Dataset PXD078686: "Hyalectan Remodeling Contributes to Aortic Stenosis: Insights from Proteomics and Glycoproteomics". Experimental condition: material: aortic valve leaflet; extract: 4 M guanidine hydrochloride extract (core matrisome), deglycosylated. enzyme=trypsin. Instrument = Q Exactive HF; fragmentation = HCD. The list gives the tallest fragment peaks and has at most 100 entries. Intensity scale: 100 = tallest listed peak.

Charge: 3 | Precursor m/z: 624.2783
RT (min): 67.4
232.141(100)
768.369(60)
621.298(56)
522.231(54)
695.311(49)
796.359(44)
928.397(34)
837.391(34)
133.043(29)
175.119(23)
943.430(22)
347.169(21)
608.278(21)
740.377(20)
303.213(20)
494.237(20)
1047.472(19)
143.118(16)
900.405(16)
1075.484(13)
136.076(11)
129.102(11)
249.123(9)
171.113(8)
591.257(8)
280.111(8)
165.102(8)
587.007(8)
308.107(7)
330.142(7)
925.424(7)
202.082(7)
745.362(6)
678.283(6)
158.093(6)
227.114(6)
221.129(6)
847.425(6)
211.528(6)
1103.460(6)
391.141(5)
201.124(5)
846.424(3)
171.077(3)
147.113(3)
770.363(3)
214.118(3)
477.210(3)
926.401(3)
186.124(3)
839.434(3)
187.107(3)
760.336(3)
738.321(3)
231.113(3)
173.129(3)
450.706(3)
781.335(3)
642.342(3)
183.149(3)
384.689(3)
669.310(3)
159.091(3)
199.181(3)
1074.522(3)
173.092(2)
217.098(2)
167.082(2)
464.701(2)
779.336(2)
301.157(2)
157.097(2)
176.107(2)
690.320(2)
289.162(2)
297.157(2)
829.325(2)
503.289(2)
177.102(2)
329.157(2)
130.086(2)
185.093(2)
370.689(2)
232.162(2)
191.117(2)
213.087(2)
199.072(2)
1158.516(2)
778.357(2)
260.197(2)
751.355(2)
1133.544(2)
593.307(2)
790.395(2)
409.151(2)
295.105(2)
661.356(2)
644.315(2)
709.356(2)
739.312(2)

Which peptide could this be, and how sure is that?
{"SRYDVFC(cam)FTSNFN(deam)GR": "very high"}

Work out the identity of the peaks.
y1+ at 175.119, y2+ at 232.141, y3+ at 347.169, y4+ at 494.237, y5+ at 608.278, y6+ at 695.311, y7+ at 796.359, y8+ at 943.430, y9+ at 1103.460, b4+ at 522.231, b5+ at 621.298, b6+ at 768.369, b6++ at 384.689, b7+ at 928.397, b7++ at 464.701, y1-NH3+ at 158.093, y3-H2O+ at 329.157, y3-NH3+ at 330.142, y4-NH3+ at 477.210, y5-NH3+ at 591.257, y6-NH3+ at 678.283, y7-H2O+ at 778.357, y7-NH3+ at 779.336, y8-H2O+ at 925.424, y8-NH3+ at 926.401, b2-NH3+ at 227.114, b9-H2O+ at 1158.516, a5+ at 593.307, a6+ at 740.377, a7+ at 900.405, int(SN) at 202.082, int(FT-CO) at 221.129, int(FT-H2O) at 231.113, int(FT) at 249.123, int(FC(cam)-CO) at 280.111, int(FC(cam)) at 308.107, int(C(cam)FT-H2O) at 391.141, int(C(cam)FT) at 409.151, C(cam) immonium at 133.043, Y immonium at 136.076